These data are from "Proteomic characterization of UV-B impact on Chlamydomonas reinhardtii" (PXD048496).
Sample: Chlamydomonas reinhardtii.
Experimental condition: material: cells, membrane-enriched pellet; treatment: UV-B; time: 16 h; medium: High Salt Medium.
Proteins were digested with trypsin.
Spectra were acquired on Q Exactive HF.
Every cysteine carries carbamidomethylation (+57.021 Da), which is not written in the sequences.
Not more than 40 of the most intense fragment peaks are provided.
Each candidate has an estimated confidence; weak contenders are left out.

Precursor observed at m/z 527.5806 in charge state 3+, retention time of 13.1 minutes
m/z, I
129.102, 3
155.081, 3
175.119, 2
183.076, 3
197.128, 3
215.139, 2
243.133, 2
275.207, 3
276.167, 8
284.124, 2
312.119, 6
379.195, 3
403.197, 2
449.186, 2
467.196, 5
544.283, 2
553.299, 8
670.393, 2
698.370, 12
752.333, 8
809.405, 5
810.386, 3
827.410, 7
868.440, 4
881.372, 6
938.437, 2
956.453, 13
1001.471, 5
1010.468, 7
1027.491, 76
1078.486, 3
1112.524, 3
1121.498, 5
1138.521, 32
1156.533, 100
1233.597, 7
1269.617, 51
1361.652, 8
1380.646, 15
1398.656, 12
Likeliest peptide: (-17.03)-QAELEAEEHRETR, probability 0.99
Mods: cyclisation to pyroglutamate on the N-terminus
Monoisotopic mass: 1579.7227 Da
Precursor error: -1.7 ppm
Explained intensity: 82%
Cleavages seen: 9 of 12
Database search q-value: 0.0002
From protein: Mitochondrial carrier protein (CHLRE_02g094250v5, A0A2K3E1H9)
Location: 245-257
Protein's organism: Chlamydomonas reinhardtii
Order taken from the database: Q1-A2, H9-E11
Peak assignments: 175.119 is y1, 276.167 is y2, 698.370 is y5, 827.410 is y6, 956.453 is y7, 1027.491 is y8, 1156.533 is y9, 1269.617 is y10, 1398.656 is y11, 183.076 is b2, 312.119 is b3, 544.283 is y4-NH3, 809.405 is y6-H2O, 810.386 is y6-NH3, 938.437 is y7-H2O, 1010.468 is y8-NH3, 1138.521 is y9-H2O, 1380.646 is y11-H2O, 155.081 is a2, 284.124 is a3, 215.139 is internal EL-CO, 243.133 is internal EL